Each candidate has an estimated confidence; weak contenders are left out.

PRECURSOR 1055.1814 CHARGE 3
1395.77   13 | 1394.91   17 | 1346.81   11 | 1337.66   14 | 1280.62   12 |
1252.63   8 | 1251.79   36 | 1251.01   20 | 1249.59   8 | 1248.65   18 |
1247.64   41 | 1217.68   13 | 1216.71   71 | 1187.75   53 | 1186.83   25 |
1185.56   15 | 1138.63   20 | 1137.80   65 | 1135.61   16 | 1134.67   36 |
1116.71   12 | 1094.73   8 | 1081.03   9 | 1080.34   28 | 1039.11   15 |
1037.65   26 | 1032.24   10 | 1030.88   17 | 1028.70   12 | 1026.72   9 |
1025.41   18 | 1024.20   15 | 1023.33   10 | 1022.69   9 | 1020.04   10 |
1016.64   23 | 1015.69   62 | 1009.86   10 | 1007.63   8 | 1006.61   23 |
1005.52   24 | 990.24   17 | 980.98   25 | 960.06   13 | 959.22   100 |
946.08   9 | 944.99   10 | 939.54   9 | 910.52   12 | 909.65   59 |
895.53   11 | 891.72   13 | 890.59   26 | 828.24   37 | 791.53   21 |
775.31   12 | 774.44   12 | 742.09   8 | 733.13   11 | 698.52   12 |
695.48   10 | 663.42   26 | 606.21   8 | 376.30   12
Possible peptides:
1. [+229.1629]-TVQHQDC[+57.0215]SPLSGDYVIEDVQGDDK[+229.1629] [99%]
Mods: a TMT 6/10/11-plex tag on the N-terminus, carbamidomethylation on C7 and a TMT 6/10/11-plex tag on K24 | Formula: C128[13C]8H213N33[15N]2O49S | Theoretical neutral mass: 3162.5181 Da | Error: +1.3 ppm | Explained intensity: 51% | Protein match: eEF1A lysine and N-terminal methyltransferase (METTL13, Q8N6R0) | Species: Homo sapiens | Precursor neutral mass: 3162.522 Da
Peak annotations: 376.30 -> y1 | 663.42 -> y4 | 695.48 -> b4 | 698.52 -> b10++ | 742.09 -> b11++ | 774.44 -> y5-NH3 | 791.53 -> y5 | 828.24 -> b13++ | 890.59 -> y6 | 891.72 -> y6 13C | 909.65 -> b14++ | 959.22 -> b15++ | 990.24 -> y16++ | 1005.52 -> y7 | 1015.69 -> b16++ | 1080.34 -> b17++ | 1134.67 -> y8 | 1135.61 -> y8 13C | 1137.80 -> b18++ | 1185.56 -> b8 | 1247.64 -> y9 | 1248.65 -> y9 13C | 1346.81 -> y10 | 1394.91 -> b23++

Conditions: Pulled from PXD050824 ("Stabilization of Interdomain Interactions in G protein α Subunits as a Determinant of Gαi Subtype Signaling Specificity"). Species: Homo sapiens. For digestion, trypsin was used. Peptides were fragmented with CID and the spectra were recorded on Orbitrap Fusion. The fragment scans are low resolution (about ±0.5 m/z).